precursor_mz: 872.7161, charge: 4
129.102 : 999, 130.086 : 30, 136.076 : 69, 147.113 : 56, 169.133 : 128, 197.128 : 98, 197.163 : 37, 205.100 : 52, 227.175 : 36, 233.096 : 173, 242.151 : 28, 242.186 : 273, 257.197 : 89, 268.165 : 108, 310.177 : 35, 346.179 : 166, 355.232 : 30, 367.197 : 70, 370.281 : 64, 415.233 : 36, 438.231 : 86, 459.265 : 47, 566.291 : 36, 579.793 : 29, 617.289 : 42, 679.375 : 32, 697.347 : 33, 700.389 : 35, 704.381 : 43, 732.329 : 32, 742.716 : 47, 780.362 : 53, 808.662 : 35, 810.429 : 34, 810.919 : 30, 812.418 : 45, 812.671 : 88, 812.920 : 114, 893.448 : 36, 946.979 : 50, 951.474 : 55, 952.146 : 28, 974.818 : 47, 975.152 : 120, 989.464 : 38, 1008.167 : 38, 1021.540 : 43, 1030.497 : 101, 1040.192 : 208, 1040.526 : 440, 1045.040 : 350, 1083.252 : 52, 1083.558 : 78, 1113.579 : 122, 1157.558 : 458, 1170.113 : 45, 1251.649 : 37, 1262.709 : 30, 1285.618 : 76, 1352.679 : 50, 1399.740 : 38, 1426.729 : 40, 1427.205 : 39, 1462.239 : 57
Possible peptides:
* LKKPVAFSDYIHPVC[+57.0215]LPDRETAASLLQAGYK (confident, 99%)
Mods: carbamidomethylation on C15
Chemical formula: C159H251N41O45S
Share of listed intensity explained: 63%
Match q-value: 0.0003
Neutral mass: 3486.835 Da
Residues the ladder does not order: L1-K2, P4-V5, A6-F7, S8-Y10, P13-V14, C15-L16, P17-D18, E20-L25
Marked peaks: 147.113 y1; 310.177 y2; 367.197 y3; 438.231 y4; 566.291 y5; 679.375 y6; 1251.649 y12; 704.381 y13(2+); 810.429 y15(2+); 946.979 y17(2+); 1045.040 y19(2+); 1113.579 y20(2+); 742.716 y20(3+); 1170.113 y21(2+); 1352.679 y24(2+); 974.818 y26(3+); 1040.192 y28(3+); 812.418 y29(4+); 242.186 b2; 370.281 b3; 1262.709 b11; 700.389 b12(2+); 129.102 y1-18; 130.086 y1-17; 268.165 int. PVA; 355.232 int. LLQ; 415.233 int. PVAF; 617.289 int. PVAFSD; 136.076 imm Y; 812.671 y29(4+) iso1; 812.920 y29(4+) iso2; 975.152 y26(3+) iso1; 1040.526 y28(3+) iso1
Likely interfering peptide: TMLLQPAGSLGSYSYR, 2+, precursor 872.44. Ions: 233.096 b2; 346.179 b3; 459.265 b4; 732.329 y6; 989.464 y9; 1157.558 y11; 1285.618 y12

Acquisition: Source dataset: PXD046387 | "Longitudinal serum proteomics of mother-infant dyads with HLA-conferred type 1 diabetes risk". Material from Homo sapiens was analysed. Sample details: material: cord blood serum; clinical group: HLA-conferred type 1 diabetes risk; time: birth. The peptides come from proteins digested with trypsin. For these measurements the instrument was Q Exactive HF and fragmentation was done by HCD.